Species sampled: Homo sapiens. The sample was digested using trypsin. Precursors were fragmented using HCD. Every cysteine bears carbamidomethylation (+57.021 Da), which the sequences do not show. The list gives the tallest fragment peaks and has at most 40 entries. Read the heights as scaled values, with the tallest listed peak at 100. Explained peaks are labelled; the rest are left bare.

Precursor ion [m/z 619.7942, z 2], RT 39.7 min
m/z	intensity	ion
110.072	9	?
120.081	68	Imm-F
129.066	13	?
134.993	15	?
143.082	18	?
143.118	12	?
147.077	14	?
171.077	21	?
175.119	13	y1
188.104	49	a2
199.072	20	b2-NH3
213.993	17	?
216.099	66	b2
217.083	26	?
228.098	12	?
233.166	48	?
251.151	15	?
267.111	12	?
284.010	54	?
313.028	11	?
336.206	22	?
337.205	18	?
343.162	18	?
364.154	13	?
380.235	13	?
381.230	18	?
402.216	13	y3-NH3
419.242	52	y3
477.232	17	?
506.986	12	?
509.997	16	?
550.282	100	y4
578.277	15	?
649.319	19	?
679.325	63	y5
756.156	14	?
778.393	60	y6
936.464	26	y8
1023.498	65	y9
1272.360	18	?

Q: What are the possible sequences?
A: NTSSAVEMPFR [90%]
Probably mixed in: SEFILATGSADK (2+, m/z 619.82): b2 217.083, b3 364.154, b4 477.232, y6 578.277, y7 649.319